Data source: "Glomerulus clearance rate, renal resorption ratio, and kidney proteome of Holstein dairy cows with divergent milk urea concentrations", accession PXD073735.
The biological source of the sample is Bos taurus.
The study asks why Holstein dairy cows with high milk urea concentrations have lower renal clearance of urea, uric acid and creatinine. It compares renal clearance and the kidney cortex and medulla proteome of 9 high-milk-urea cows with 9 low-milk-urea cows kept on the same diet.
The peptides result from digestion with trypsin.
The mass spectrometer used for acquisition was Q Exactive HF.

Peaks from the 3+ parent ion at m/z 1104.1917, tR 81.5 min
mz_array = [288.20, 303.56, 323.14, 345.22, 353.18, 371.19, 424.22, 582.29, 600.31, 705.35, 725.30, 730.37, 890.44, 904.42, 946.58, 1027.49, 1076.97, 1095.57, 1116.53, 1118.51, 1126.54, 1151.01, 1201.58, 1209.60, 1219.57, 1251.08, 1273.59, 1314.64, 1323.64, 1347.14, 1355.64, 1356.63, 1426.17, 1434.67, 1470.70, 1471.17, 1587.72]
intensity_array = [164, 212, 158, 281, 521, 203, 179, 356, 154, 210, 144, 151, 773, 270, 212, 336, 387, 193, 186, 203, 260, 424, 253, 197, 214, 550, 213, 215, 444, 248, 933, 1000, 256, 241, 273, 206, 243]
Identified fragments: 288.20 y2 +LR, 345.22 y3 +G, 705.35 y7, 353.18 y7^2, 890.44 y9 +GQ, 1027.49 y10 +H, 1126.54 y11 +V, 1273.59 y12 +M(ox), 1076.97 y20^2, 1355.64 y25^2, 1434.67 y27^2 +GT, 371.19 b3 +ELQ, 600.31 b6 +AGT, 1323.64 y25-64^2, 1347.14 y25-17^2, 1426.17 y27-17^2, 424.22 b4-18, 582.29 b6-18, 1201.58 b22-18^2
Proposed sequence: ELQAGTPLSLFGDTYESQVM(ox)VHGQGSSEGLR picked at isotope +1 - weak, 60% or ELQAGTPLSLFGDTYESQ(deam)VM(ox)VHGQGSSEGLR - very weak, 20%
Observed mass: 3309.553 Da (M+1 peak)